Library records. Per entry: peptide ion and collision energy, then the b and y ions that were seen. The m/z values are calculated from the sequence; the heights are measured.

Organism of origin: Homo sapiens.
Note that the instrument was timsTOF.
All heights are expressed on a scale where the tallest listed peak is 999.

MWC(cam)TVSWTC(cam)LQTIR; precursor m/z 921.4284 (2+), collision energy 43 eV
#1 m=318.13;h=106 (b2)
#2 m=389.25;h=611 (y3)
#3 m=478.16;h=999 (b3)
#4 m=517.31;h=353 (y4)
#5 m=579.21;h=359 (b4)
#6 m=630.39;h=53 (y5)
#7 m=678.27;h=182 (b5)
#8 m=765.31;h=405 (b6)
#9 m=790.42;h=470 (y6)
#10 m=891.47;h=212 (y7)
#11 m=1052.43;h=217 (b8)
#12 m=1077.55;h=717 (y8)
#13 m=1164.58;h=770 (y9)
#14 m=1263.65;h=235 (y10)
#15 m=1364.70;h=135 (y11)
#16 m=1524.73;h=141 (y12)

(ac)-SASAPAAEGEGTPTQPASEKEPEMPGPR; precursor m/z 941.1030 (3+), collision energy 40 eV
#1 m=288.12;h=422 (b3)
#2 m=359.16;h=495 (b4)
#3 m=426.25;h=999 (y4)
#4 m=456.21;h=669 (b5)
#5 m=527.25;h=852 (b6)
#6 m=598.28;h=559 (b7)
#7 m=628.80;h=980 (y11++)
#8 m=686.33;h=770 (y6)
#9 m=712.85;h=559 (y13++)
#10 m=875.93;h=825 (y16++)
#11 m=913.39;h=412 (b10)
#12 m=926.45;h=898 (y17++)
#13 m=954.96;h=358 (y18++)
#14 m=955.44;h=486 (b20++)
#15 m=1019.48;h=752 (y19++)
#16 m=1047.99;h=706 (y20++)
#17 m=1112.51;h=733 (y21++)
#18 m=1148.03;h=568 (y22++)
#19 m=1183.55;h=147 (y23++)
#20 m=1232.08;h=339 (y24++)
#21 m=1267.59;h=449 (y25++)

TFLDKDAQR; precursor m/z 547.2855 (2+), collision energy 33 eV
#1 m=249.12;h=999 (b2)
#2 m=374.21;h=928 (y3)
#3 m=489.24;h=749 (y4)
#4 m=617.34;h=619 (y5)
#5 m=720.36;h=999 (b6)
#6 m=732.36;h=654 (y6)
#7 m=845.45;h=868 (y7)

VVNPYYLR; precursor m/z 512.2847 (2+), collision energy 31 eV
#1 m=451.27;h=356 (y3)
#2 m=614.33;h=135 (y4)
#3 m=711.38;h=639 (y5)
#4 m=825.43;h=999 (y6)
#5 m=924.49;h=154 (y7)

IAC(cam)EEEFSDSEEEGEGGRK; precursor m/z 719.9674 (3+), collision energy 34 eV
#1 m=302.16;h=629 (y6++)
#2 m=345.16;h=284 (b3)
#3 m=360.24;h=999 (y3)
#4 m=417.26;h=518 (y4)
#5 m=474.20;h=419 (b4)
#6 m=495.73;h=518 (y9++)
#7 m=546.30;h=444 (y5)
#8 m=603.24;h=493 (b5)
#9 m=603.32;h=592 (y6)
#10 m=640.27;h=512 (y12++)
#11 m=713.81;h=752 (y13++)
#12 m=732.29;h=444 (b6)
#13 m=732.36;h=592 (y7)
#14 m=778.33;h=635 (y14++)
#15 m=842.85;h=475 (y15++)
#16 m=861.41;h=173 (y8)
#17 m=879.36;h=166 (b7)
#18 m=907.37;h=765 (y16++)
#19 m=966.39;h=296 (b8)
#20 m=987.39;h=660 (y17++)
#21 m=990.45;h=475 (y9)
#22 m=1006.39;h=333 (b18++)
#23 m=1022.91;h=888 (y18++)
#24 m=1192.51;h=327 (y11)
#25 m=1279.54;h=314 (y12)

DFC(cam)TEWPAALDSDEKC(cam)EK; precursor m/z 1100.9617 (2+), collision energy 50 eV
#1 m=263.10;h=560 (b2)
#2 m=423.13;h=944 (b3)
#3 m=524.18;h=911 (b4)
#4 m=564.28;h=736 (y4)
#5 m=653.22;h=999 (b5)
#6 m=839.30;h=549 (b6)
#7 m=895.38;h=812 (y7)
#8 m=1010.41;h=560 (y8)
#9 m=1123.49;h=450 (y9)
#10 m=1362.62;h=395 (y12)
#11 m=1548.70;h=483 (y13)
#12 m=1677.74;h=516 (y14)